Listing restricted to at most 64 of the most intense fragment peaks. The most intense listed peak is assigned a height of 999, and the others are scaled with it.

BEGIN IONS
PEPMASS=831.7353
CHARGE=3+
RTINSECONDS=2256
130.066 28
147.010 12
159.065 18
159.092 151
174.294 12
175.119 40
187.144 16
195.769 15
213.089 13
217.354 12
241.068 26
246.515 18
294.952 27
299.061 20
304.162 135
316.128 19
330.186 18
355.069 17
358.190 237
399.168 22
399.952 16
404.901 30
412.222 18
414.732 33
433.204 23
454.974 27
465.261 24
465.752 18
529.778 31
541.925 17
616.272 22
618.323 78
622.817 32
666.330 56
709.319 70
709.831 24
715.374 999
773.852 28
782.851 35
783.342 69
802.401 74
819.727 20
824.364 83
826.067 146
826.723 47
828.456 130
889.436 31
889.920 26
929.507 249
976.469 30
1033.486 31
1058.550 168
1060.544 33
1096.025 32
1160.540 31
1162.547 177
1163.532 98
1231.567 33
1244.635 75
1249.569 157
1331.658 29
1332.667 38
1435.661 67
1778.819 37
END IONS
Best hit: SREQTLSSSGESWETLPGKEER, 99%
Mods: none
Explained intensity: 83%
Backbone bonds with an ion: 15 of 21
Source protein: E3 ubiquitin-protein ligase Praja-1 (PJA1, Q8NG27)
Position in protein: 381-402
Measured neutral mass: 2492.184 Da
Residues whose order the peaks leave open: S1-L6, G18-K19
Ions assigned:
- b6+, 715.374
- y8+, 929.507
- b6++, 358.190
- b11+, 1162.547
- y9+, 1058.550
- b12+, 1249.569
- imm(W), 159.092
- parent-NH3+++, 826.067
- y2+, 304.162
- y7+, 828.456
- b15-H2O++, 824.364
- y5+, 618.323
- y10+, 1244.635
- b7+, 802.401
- b13-H2O++, 709.319
- b13+, 1435.661
- y11++, 666.330
- y1+, 175.119
- y11+ iso1, 1332.667
- b16+, 1778.819
- b14++, 782.851
- b12-H2O+, 1231.567
- y7++, 414.732
- y10++, 622.817
- b10+, 1033.486
- y9++, 529.778
- b8+, 889.436
- b9+, 976.469
- y11+, 1331.658
- b14-H2O++, 773.852
- b16++, 889.920
- y8++, 465.261
- y3+, 433.204
- int WE, 316.128
- int PGKE, 412.222

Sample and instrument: The sample is from Homo sapiens. Protein digestion was performed with trypsin. Fragmentation: HCD.